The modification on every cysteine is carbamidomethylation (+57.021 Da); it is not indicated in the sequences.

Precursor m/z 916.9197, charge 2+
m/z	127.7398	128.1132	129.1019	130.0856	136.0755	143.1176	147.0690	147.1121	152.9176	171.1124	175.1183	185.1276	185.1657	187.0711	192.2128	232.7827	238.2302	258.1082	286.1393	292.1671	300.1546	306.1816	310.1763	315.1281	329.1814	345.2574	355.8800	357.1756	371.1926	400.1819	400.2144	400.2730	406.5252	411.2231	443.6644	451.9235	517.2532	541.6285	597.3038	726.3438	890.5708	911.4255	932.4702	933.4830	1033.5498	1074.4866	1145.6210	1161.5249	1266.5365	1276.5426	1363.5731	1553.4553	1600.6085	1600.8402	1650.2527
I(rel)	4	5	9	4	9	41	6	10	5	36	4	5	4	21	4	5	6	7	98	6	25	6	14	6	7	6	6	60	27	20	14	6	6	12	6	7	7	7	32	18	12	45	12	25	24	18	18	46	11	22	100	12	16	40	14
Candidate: AVDALSDSYGQEWTYK
Estimated confidence: 0.99
Modifications: none; Calculated mass: 1831.8265 Da; Explained intensity: 66%; Backbone bonds with an ion: 13 of 15; Protein's organism: Schistosoma mansoni; Measured neutral mass: 1831.825 Da
Annotation:
| m/z | ion |
|---|---|
| 1363.5731 | y11 |
| 286.1393 | b3 |
| 357.1756 | b4 |
| 1161.5249 | y9 |
| 911.4255 | y7 |
| 143.1176 | a2 |
| 171.1124 | b2 |
| 597.3038 | y4 |
| 300.1546 | DAL internal |
| 1276.5426 | y10 |
| 187.0711 | DA internal |
| 726.3438 | y5 |
| 1074.4866 | y8 |
| 310.1763 | y2 |
| 411.2231 | y3 |
| 147.1121 | y1 |
| 129.1019 | y1-H2O |
| 136.0755 | imm(Y) |
| 258.1082 | QE internal |
| 329.1814 | a4 |
| 315.1281 | GQE internal |
| 292.1671 | y2-H2O |
| 185.1276 | AL internal |
| 130.0856 | y1-NH3 |

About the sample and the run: Sample origin: Schistosoma mansoni. The digestion used trypsin. Run on Q Exactive HF.